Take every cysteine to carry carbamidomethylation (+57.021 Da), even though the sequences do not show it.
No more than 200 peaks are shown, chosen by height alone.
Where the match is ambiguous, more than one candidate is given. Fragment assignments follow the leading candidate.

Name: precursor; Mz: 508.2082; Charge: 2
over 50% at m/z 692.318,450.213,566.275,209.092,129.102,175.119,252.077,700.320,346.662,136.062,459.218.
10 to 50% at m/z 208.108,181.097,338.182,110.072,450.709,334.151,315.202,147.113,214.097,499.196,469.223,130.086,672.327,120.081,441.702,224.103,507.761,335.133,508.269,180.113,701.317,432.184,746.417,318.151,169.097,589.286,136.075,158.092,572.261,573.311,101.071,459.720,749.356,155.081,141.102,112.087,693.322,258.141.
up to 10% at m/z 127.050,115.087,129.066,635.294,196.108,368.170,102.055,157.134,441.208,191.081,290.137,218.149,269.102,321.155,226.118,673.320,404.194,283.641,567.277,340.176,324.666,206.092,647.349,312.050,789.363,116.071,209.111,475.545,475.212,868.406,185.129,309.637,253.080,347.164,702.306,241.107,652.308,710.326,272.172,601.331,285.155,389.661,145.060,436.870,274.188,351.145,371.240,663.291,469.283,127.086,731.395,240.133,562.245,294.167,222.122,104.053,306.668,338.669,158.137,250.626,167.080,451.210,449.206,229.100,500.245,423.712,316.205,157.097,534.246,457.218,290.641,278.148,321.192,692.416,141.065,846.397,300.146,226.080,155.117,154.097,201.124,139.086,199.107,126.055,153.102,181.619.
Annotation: 175.119 (y1), 338.182 (y2), 469.223 (y3), 566.275 (y4), 283.641 (y4++), 226.118 (b2), 158.092 (y1-NH3), 321.155 (y2-NH3), 451.210 (y3-H2O), 635.294 (y5-H3PO4), 318.151 (y5-H3PO4++), 692.318 (y6-H3PO4), 346.662 (y6-H3PO4++), 208.108 (b2-H2O), 209.092 (b2-NH3), 101.071 (a1), 459.218 (p-H3PO4++), 499.196 (p-H2O++), 104.053 (Imm-M), 112.087 (Imm-R-NH3), 136.075 (Imm-Y), 209.111 (b2-H2O iso1), 347.164 (y6-H3PO4++ iso1), 459.720 (p-H3PO4++ iso1), 567.277 (y4 iso1), 693.322 (y6-H3PO4 iso1)
Assignment: QPGS[Phospho]PMYR
Confidence: 99%
Elemental formula: C40H63N12O15PS | Error: +2.4 ppm | Explained intensity: 37% | Cleavages seen: 5 of 7 | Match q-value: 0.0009 | Protein match: Ubiquitin carboxyl-terminal hydrolase 36 (USP36, Q9P275) | Organism: Homo sapiens | Measured neutral mass: 1014.402 Da | Order not shown by the fragments: Q1-P2, G3-S4

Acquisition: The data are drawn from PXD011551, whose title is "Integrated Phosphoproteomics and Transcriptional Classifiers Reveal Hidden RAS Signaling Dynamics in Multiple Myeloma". Organism(s): Homo sapiens. Cells lysed in guanidine HCl, trypsin digested, desalted on C18, phosphopeptides enriched by Fe3+-IMAC; nanoLC 3.5 h gradient on C18, Q Exactive Plus, data-dependent HCD, label-free. The enzyme used for digestion was trypsin. Instrument: Q Exactive Plus; fragmentation: HCD.